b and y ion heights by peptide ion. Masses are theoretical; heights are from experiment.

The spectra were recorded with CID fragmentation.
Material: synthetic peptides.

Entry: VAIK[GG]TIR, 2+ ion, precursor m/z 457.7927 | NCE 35
171.11	70 b2,
175.12	70 y1,
284.20	40 b3,
288.20	80 y2,
316.20	30 y4 2+,
372.74	1000 y5 2+,
389.25	190 y3,
408.26	240 y6 2+,
526.33	90 b4,
627.38	40 b5,
631.39	340 y4,
740.47	70 b6,
744.47	200 y5,
815.51	40 y6

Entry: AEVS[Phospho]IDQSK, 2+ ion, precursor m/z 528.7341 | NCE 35
201.09	540 b2,
234.14	110 y2,
239.12	20 y4 2+,
300.16	220 b3,
362.20	100 y3,
428.69	1000 y7 2+,
467.15	80 b4,
477.23	760 y4,
493.22	170 y8 2+,
580.24	80 b5,
590.31	120 y5,
695.26	110 b6,
757.31	610 y6,
823.32	60 b7,
856.38	670 y7,
910.36	100 b8

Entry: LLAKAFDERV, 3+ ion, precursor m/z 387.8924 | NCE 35
227.18	250 b2,
403.23	130 y3,
432.73	60 y7 2+,
468.25	570 y8 2+,
518.26	40 y4,
524.79	1000 y9 2+,
665.33	30 y5,
736.36	90 y6

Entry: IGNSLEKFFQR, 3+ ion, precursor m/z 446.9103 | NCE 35
171.11	20 b2,
299.16	10 y4 2+,
303.18	10 y2,
363.21	20 y5 2+,
427.73	20 y6 2+,
484.27	50 y7 2+,
527.79	50 y8 2+,
584.81	730 y9 2+,
597.31	30 y4,
613.32	1000 y10 2+

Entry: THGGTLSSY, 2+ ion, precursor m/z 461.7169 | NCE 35
182.08	720 y1,
239.11	40 b2,
269.11	680 y2,
353.16	140 b4,
356.15	330 y3,
371.18	100 b8 2+,
454.20	20 b5,
469.23	30 y4,
567.29	650 b6,
654.32	790 b7,
684.32	30 y7,
741.35	1000 b8

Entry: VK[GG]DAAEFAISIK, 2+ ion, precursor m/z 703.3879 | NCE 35
260.20	20 y2,
342.21	130 b2,
347.23	190 y3,
438.22	10 b7 2+,
439.75	40 y8 2+,
457.24	150 b3,
460.31	80 y4,
473.74	20 b8 2+,
528.28	70 b4,
530.28	20 b9 2+,
531.35	90 y5,
532.78	20 y10 2+,
573.79	10 b10 2+,
599.31	80 b5,
630.34	10 b11 2+,
653.85	380 y11 2+,
678.42	180 y6,
728.36	80 b6,
807.46	180 y7,
875.43	60 b7,
878.50	260 y8,
946.46	80 b8,
949.54	310 y9,
1059.55	180 b9,
1064.56	1000 y10,
1146.58	40 b10,
1259.66	40 b11

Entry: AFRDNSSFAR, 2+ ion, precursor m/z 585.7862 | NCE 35
175.12	148 y1,
219.11	98 b2,
246.16	66 y2,
341.17	33 y6 2+,
375.21	180 b3,
393.22	426 y3,
463.21	49 b8 2+,
476.73	115 y8 2+,
480.26	197 y4,
490.24	754 b4,
498.73	16 b9 2+,
550.27	131 y9 2+,
567.29	279 y5,
604.28	82 b5,
681.33	1000 y6,
691.32	131 b6,
778.35	459 b7,
796.36	885 y7,
925.42	410 b8,
996.45	672 b9

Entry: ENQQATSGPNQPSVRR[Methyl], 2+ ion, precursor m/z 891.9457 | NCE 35
345.24	20 y2,
372.15	30 b3,
444.30	10 y3,
484.28	20 y8 2+,
500.21	20 b4,
512.79	40 y9 2+,
556.30	40 y10 2+,
571.25	30 b5,
606.83	80 y11 2+,
628.39	80 y5,
642.34	60 y12 2+,
706.37	90 y13 2+,
756.45	30 y6,
759.33	20 b7,
770.40	100 y14 2+,
797.88	30 b15 2+,
816.35	10 b8,
827.42	1000 y15 2+,
870.49	290 y7,
913.40	10 b9,
967.54	30 y8,
1024.56	60 y9,
1111.60	10 y10,
1155.50	40 b11,
1212.64	30 y11,
1252.56	30 b12,
1594.76	140 b15

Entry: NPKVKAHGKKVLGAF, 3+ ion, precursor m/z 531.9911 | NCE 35
166.09	147 y1,
212.10	27 b2,
237.12	27 y2,
294.14	40 y3,
319.70	13 b6 2+,
340.20	13 b3,
388.23	93 b7 2+,
407.23	120 y4,
410.26	93 y8 2+,
416.74	67 b8 2+,
439.27	280 b4,
478.79	1000 y9 2+,
480.79	80 b9 2+,
506.30	120 y5,
514.31	507 y10 2+,
567.36	53 b5,
578.35	120 y11 2+,
594.37	80 b11 2+,
627.89	733 y12 2+,
634.39	40 y6,
650.91	187 b12 2+,
679.42	147 b13 2+,
691.94	373 y13 2+,
714.94	587 b14 2+,
740.46	187 y14 2+,
762.49	40 y7,
775.46	67 b7,
819.51	133 y8,
956.57	13 y9,
1027.60	13 y10

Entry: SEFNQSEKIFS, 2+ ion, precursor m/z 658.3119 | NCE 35
253.12	210 y2,
364.15	30 b3,
366.20	10 y3,
475.71	50 b8 2+,
476.74	40 y8 2+,
478.19	30 b4,
494.30	50 y4,
532.26	340 b9 2+,
550.27	110 y9 2+,
606.25	1000 b5,
614.80	30 y10 2+,
623.34	70 y5,
693.28	30 b6,
710.37	40 y6,
822.33	40 b7,
838.43	20 y7,
950.42	100 b8,
952.47	20 y8,
1063.51	610 b9,
1099.54	30 y9,
1210.57	10 b10

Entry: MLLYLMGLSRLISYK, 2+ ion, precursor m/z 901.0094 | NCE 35
310.18	146 y2,
358.22	232 b3,
397.21	585 y3,
510.29	183 y4,
518.81	12 y9 2+,
521.28	195 b4,
584.33	61 y10 2+,
589.82	146 b10 2+,
623.38	146 y5,
634.36	122 b5,
640.87	85 y11 2+,
646.37	61 b11 2+,
702.91	37 b12 2+,
722.41	342 y12 2+,
746.42	37 b13 2+,
779.48	659 y6,
822.43	73 b7,
835.49	122 y14 2+,
866.51	524 y7,
935.51	61 b8,
979.59	183 y8,
1022.54	37 b9,
1036.61	1000 y9,
1167.66	805 y10,
1178.64	281 b10,
1280.74	427 y11,
1291.73	305 b11,
1404.81	988 b12,
1443.80	207 y12,
1491.84	317 b13,
1556.89	73 y13,
1654.91	171 b14

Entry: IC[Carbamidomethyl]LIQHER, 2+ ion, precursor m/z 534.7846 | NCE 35
175.12	60 y1,
274.12	370 b2,
304.16	100 y2,
341.69	20 y5 2+,
387.21	390 b3,
398.23	120 y6 2+,
441.22	340 y3,
478.24	1000 y7 2+,
500.29	90 b4,
569.28	460 y4,
628.35	110 b5,
682.36	510 y5,
765.41	60 b6,
795.45	800 y6,
894.45	90 b7,
955.48	120 y7

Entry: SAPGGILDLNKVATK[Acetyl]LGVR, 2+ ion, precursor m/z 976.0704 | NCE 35
331.21	10 y3,
444.29	20 y4,
507.33	10 y9 2+,
614.40	30 y5,
711.37	10 b8,
715.45	60 y6,
734.95	40 y13 2+,
786.48	180 y7,
791.49	20 y14 2+,
820.00	30 y15 2+,
824.45	20 b9,
848.51	10 y16 2+,
885.55	130 y8,
889.01	80 b18 2+,
897.04	1000 y17 2+,
932.55	30 y18 2+,
938.49	20 b10,
1013.65	60 y9,
1066.59	10 b11,
1127.69	110 y10,
1165.66	60 b12,
1236.69	30 b13,
1240.77	140 y11,
1337.74	20 b14,
1355.80	120 y12,
1468.88	90 y13,
1507.85	10 b15,
1620.93	10 b16,
1696.01	20 y16